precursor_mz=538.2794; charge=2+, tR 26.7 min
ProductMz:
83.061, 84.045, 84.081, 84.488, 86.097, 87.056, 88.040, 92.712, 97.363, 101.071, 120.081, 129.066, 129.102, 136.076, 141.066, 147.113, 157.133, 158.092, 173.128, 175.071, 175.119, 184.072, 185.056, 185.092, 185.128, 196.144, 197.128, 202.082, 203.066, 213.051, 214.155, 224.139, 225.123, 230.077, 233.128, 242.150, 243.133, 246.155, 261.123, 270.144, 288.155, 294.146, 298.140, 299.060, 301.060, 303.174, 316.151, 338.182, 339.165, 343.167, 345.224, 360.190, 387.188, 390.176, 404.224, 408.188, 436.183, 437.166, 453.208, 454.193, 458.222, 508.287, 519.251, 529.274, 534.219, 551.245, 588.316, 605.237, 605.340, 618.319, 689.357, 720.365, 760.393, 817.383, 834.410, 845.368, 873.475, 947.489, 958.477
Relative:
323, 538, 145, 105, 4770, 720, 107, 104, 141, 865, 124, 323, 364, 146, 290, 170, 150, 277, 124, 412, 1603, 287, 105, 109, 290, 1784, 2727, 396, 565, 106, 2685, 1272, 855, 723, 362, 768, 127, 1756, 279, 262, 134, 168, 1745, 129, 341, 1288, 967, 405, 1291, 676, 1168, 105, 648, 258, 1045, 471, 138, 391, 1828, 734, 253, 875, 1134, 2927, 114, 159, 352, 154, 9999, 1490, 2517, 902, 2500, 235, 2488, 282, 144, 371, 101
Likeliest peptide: QLNDPYVAR
Assignment confidence: 99%
Monoisotopic mass: 1074.5458 Da
Precursor error: -1.4 ppm
Cleavages seen: 8 of 8
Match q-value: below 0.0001
From protein: Ribosomal RNA large subunit methyltransferase E (rlmE, A1B962)
Protein positions: 42-50
Taxon: Paracoccus denitrificans
Residues whose order the peaks leave open: none
Peak identities: 175.119: y1, 246.155: y2, 345.224: y3, 508.287: y4, 605.340: y5, 303.174: y5^2+, 720.365: y6, 834.410: y7, 947.489: y8, 242.150: b2, 158.092: y1-17, 588.316: y5-17, 817.383: y7-17, 224.139: b2-18, 225.123: b2-17, 338.182: b3-18, 339.165: b3-17, 453.208: b4-18, 454.193: b4-17, 551.245: b5-17, 101.071: a1, 214.155: a2, 529.274: precursor-18^2+, 202.082: internal-ND-28, 230.077: internal-ND, 233.128: internal-PY-28, 261.123: internal-PY, 360.190: internal-PYV, 84.045: imm(Q-17), 86.097: imm(L/I), 87.056: imm(N), 88.040: imm(D), 136.076: imm(Y)
Likely interfering peptide: DSLAAVDAASR, charge 2, m/z 538.27; its peaks: 203.066: b2, 316.151: b3, 387.188: b4, 404.224: y4, 458.222: b5, 519.251: y5, 618.319: y6, 689.357: y7, 760.393: y8, 873.475: y9

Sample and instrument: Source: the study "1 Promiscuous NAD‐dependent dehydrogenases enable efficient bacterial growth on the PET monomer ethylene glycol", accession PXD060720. Sample source (organism): Paracoccus denitrificans SD1. Sample details: material: cells. The protein sample was treated with trypsin for digestion. The measurements used Orbitrap Exploris 480 as the mass spectrometer and HCD for fragmentation.